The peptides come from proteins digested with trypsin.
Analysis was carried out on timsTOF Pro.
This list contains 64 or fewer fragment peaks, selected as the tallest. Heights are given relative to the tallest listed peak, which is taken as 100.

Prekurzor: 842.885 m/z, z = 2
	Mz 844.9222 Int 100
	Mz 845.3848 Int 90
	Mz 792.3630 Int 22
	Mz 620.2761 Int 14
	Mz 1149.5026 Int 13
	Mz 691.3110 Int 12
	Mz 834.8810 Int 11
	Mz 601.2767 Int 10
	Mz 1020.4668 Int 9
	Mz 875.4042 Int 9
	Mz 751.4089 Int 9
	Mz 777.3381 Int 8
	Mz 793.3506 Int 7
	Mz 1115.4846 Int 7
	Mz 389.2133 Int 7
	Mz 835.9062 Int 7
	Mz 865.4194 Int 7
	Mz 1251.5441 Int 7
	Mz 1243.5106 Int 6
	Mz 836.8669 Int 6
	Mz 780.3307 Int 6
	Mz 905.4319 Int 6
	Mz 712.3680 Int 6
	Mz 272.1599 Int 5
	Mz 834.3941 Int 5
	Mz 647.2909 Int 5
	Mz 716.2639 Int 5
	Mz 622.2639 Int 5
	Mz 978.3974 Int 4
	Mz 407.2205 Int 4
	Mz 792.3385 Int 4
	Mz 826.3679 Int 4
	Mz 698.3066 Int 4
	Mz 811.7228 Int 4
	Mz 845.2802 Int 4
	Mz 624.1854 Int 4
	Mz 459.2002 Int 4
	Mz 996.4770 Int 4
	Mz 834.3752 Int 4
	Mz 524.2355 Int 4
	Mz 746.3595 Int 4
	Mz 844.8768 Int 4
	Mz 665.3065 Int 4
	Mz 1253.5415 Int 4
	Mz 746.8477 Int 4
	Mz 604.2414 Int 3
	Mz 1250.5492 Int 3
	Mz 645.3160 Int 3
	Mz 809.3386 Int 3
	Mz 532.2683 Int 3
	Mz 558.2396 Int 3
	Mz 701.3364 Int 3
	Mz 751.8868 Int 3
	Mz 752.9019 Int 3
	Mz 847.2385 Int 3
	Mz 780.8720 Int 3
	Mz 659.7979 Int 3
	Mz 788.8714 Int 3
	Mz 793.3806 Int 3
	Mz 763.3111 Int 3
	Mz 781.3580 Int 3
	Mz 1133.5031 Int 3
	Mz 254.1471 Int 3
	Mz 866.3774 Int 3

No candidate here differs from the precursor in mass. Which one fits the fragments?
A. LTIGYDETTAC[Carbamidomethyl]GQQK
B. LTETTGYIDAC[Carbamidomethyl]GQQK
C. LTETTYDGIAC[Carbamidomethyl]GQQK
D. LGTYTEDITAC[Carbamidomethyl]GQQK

LGTYTEDITAC[Carbamidomethyl]GQQK, listed as D.

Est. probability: 99%
Marked peaks:
- b3-H2O, 254.15
- b3, 272.16
- TEDI internal, 459.20
- y5, 620.28
- b6-H2O, 647.29
- b6, 665.31
- y6, 691.31
- y12-H2O(2+), 698.31
- y14-H2O(2+), 777.34
- b7, 780.33
- y7, 792.36
- precursor-NH3(2+), 834.38
- b8-H2O, 875.40
- y8, 905.43
- y9, 1020.47
- y10, 1149.50
- y11, 1250.55